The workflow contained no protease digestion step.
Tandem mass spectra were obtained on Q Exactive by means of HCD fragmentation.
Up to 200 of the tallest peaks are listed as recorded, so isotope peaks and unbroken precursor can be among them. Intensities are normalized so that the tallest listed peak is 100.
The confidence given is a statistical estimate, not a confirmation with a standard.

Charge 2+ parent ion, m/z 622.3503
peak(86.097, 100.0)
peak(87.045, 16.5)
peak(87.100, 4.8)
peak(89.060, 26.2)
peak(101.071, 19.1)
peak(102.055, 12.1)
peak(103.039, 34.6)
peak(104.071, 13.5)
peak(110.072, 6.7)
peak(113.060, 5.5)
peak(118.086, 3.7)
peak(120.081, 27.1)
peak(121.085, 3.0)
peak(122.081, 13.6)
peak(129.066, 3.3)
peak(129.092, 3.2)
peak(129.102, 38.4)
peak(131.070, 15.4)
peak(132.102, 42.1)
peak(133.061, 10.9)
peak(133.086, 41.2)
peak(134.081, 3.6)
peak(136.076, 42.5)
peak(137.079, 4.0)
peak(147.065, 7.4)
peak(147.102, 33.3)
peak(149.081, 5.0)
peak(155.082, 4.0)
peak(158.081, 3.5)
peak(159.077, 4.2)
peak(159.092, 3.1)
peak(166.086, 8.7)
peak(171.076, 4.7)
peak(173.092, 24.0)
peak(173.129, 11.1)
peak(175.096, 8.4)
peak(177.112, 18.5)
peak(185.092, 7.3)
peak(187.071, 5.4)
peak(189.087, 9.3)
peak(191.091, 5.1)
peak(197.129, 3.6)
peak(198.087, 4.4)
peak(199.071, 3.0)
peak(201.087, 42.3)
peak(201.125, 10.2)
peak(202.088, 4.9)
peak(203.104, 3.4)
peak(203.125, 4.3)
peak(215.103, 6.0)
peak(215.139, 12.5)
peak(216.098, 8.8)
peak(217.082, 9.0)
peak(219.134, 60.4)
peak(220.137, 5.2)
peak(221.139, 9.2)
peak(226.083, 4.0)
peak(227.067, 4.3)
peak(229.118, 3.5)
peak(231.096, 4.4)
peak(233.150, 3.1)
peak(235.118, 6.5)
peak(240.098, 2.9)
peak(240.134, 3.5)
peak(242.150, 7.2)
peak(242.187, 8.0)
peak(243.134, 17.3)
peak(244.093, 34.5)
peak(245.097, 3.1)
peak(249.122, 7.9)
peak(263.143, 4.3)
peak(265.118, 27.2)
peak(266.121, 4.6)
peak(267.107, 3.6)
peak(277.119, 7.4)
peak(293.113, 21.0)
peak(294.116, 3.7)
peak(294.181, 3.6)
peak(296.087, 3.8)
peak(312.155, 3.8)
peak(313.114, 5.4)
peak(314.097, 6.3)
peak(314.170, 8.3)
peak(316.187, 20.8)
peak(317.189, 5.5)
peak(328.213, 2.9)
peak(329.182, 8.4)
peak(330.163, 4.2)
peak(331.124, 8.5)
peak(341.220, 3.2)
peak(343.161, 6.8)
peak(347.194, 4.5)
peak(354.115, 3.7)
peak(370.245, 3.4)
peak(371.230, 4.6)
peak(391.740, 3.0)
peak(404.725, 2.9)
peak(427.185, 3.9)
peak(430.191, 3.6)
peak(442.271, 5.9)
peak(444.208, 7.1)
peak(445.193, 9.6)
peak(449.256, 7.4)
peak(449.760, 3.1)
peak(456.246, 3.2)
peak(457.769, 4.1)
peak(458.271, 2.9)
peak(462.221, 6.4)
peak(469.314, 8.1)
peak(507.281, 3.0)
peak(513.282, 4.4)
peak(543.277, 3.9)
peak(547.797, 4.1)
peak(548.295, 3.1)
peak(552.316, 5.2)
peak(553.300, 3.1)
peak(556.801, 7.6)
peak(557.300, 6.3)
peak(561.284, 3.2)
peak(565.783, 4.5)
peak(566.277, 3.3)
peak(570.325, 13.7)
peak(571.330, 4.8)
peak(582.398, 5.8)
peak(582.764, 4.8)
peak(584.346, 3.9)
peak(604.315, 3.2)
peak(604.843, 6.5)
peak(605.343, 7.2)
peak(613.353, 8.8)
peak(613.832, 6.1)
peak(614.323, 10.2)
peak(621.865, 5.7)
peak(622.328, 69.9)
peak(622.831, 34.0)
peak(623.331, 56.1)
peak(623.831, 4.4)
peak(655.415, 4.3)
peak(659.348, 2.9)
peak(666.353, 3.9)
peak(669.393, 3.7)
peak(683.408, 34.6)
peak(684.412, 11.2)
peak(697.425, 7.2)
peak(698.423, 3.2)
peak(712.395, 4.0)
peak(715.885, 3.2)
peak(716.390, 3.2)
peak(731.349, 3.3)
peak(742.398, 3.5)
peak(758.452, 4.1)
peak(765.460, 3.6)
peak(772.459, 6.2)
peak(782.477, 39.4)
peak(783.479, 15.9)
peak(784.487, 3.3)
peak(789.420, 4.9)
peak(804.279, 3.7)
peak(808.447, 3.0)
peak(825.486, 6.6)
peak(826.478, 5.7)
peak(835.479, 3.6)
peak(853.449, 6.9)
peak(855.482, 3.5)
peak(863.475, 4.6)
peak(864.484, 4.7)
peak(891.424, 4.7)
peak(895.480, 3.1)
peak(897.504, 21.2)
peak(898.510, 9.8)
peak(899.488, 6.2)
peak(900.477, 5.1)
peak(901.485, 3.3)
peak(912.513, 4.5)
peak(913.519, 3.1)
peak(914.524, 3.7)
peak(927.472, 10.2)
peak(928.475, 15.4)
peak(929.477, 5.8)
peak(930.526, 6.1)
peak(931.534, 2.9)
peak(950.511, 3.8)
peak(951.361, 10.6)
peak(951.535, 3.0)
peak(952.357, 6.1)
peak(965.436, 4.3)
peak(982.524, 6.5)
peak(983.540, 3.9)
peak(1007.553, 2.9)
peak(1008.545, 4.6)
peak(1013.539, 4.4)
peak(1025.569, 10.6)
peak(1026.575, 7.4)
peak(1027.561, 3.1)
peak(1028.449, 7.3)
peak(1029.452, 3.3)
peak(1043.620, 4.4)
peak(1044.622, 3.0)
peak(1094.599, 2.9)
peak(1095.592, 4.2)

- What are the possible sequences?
  1. AELKQIVDQSL, 99%

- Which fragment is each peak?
  imm. L/I = 86.097, y2 = 219.134, b2 = 201.087, y1 = 132.102, b7 = 782.477, b6 = 683.408, a2 = 173.092, b8 = 897.504, imm. Q = 101.071, b7 13C = 783.479, b5 = 570.325, imm. E = 102.055, b6 13C = 684.412, b9 = 1025.569, y2-18 = 201.125, b8 13C = 898.510, y4-17 = 445.193, int(DQS) = 331.124, y3-18 = 329.182, b3 = 314.170, int(KQIV) = 469.314, b10(2+) = 556.801, b9 13C = 1026.575, b8(2+) = 449.256, y4-18 = 444.208, int(VDQ) = 343.161, y4 = 462.221, b10(2+) 13C = 557.300, prec-17(2+) = 613.832, y8 = 930.526, b4 = 442.271, int(DQS-18) = 313.114, b5-18 = 552.316, y2 13C = 220.137, b2 13C = 202.088, b5 13C = 571.330, imm. L/I 13C = 87.100, b9-17 = 1008.545, int(ELK) = 371.230, y3 = 347.194, y8-18 = 912.513, b9(2+) = 513.282, y9 = 1043.620, a6 = 655.415, y3-17 = 330.163, b10-18(2+) = 547.797, y5-18 = 543.277, int(VDQS) = 430.191, int(LKQ) = 370.245, b7 13C2 = 784.487, int(QIVD) = 456.246, int(QIV) = 341.220, y5 = 561.284, b5-17 = 553.300, y8-18 13C = 913.519, b8(2+) 13C = 449.760, b10-18(2+) 13C = 548.295, b7(2+) = 391.740, y9 13C = 1044.622, b9-18 = 1007.553, y8 13C = 931.534

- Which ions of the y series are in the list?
  y1, y2, y3, y4, y5, y8 and y9.